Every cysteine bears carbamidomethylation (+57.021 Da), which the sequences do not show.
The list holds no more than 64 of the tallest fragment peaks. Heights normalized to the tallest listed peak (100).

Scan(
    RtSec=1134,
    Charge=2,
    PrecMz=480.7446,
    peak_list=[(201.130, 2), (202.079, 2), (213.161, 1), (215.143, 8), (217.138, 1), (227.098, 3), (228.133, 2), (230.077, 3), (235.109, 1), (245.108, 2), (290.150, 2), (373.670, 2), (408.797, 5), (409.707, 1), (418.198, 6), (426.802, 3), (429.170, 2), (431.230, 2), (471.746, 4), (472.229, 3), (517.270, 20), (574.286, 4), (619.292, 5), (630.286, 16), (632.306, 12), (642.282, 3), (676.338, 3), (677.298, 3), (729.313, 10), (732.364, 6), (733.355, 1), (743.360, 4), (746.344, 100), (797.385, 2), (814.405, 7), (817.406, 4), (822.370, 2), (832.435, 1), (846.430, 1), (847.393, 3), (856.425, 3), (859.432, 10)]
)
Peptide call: TLNDVQDR (probable)
Modifications: none; Molecular formula: C38H65N13O16; Precursor mass error: +7.7 ppm; Cleavages seen: 6 of 7; Observed mass: 959.475 Da
Labelled peaks: {"y2": 290.150, "y3": 418.198, "y4": 517.270, "y5": 632.306, "y6": 746.344, "y6++": 373.670, "y7": 859.432, "b2": 215.143, "y6-NH3": 729.313, "precursor-NH3++": 472.229, "LN internal": 228.133, "ND internal": 230.077}

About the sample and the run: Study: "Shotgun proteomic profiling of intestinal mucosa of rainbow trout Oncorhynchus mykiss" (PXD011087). The specimen is from Oncorhynchus mykiss. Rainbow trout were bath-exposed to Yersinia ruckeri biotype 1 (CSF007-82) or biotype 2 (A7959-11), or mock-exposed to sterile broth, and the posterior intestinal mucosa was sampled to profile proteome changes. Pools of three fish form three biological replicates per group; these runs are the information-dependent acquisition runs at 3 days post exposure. Conditions of this sample: material: posterior intestinal mucosa; treatment: Yersinia ruckeri biotype 2 (A7959-11) bath exposure; time: 3 days post exposure; extract: FASP tryptic digest. Protease for the digest: trypsin. Note that the instrument was TripleTOF 5600.